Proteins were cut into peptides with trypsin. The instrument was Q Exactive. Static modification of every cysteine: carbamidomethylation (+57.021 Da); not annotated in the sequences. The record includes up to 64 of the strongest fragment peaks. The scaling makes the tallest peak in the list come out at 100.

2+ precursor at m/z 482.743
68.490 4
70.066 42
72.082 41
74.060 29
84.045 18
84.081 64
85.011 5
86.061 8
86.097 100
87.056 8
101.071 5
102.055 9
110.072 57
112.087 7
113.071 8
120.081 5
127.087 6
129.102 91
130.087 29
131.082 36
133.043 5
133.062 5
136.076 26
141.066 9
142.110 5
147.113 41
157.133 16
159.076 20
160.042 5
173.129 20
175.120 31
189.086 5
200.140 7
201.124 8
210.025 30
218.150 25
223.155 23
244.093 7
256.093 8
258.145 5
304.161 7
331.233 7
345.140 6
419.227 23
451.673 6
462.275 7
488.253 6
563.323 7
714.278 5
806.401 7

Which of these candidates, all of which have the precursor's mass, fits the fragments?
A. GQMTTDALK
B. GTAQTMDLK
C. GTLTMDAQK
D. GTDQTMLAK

Selected: D, GTDQTMLAK. The b and y ion matches total 2 for A, 4 for B, 3 for C and 7 for D.

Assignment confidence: 0.99
Assigned peaks: 147.113 = y1, 218.150 = y2, 331.233 = y3, 462.275 = y4, 563.323 = y5, 806.401 = y7, 159.076 = b2, 129.102 = y1-H2O, 130.087 = y1-NH3, 200.140 = y2-H2O, 201.124 = y2-NH3, 141.066 = b2-H2O, 256.093 = b3-H2O, 131.082 = a2, 345.140 = internal TDQ, 74.060 = immonium T, 84.045 = immonium Q-NH3, 84.081 = immonium K-NH3, 86.097 = immonium L/I, 101.071 = immonium Q